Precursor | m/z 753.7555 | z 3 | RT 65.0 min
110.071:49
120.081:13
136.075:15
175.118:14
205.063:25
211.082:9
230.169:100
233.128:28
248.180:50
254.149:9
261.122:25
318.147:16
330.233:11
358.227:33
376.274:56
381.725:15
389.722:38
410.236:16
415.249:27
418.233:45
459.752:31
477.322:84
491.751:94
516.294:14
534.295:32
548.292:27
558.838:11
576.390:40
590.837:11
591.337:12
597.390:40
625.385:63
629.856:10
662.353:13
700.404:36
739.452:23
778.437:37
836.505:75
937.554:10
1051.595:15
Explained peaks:
376.27	y1 +K[TMT6plex]
477.32	y2 +T
576.39	y3 +V
739.45	y4 +Y
836.51	y5 +P
937.55	y6 +T
1051.60	y7 +N
358.23	b1 +[TMT6plex]-Q
415.25	b2 +G
625.39	b4 +PL
778.44	b5 +H[Oxidation]
389.72	b5++
418.23	b6++ +G
491.75	b7++ +M[Oxidation]
548.29	b8++ +L
330.23	a1
597.39	a4
205.06	internal GM[Oxidation]
211.08	internal H[Oxidation]G
233.13	internal PY-CO
261.12	internal PY
318.15	internal GM[Oxidation]L
110.07	H immonium
136.08	Y immonium
230.17	cleaved tag
Possible peptides:
1) [TMT6plex]-QGPLH[Oxidation]GM[Oxidation]LINTPYVTK[TMT6plex] (90%)
Mods: a TMT 6/10/11-plex tag on the N-terminus, oxidation on H5, oxidation on M7 and a TMT 6/10/11-plex tag on K16
Molecular formula: C96[13C]8H169N23[15N]2O28S
Calculated monoisotopic mass: 2258.2499 Da
Mass error: -2.3 ppm
Intensity explained: 77%
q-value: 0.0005
Taxon: Mus musculus

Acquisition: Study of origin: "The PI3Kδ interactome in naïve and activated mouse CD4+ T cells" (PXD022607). Sample origin: Mus musculus. Sample conditions: material: CD4+ T cell blasts; extract: streptavidin affinity purification; mixed: p110δ-AviTag vs control pull-down, unstimulated vs TCR-stimulated. Enzyme: trypsin. Mass spectrometer: Q Exactive Plus. Fragmentation method: HCD.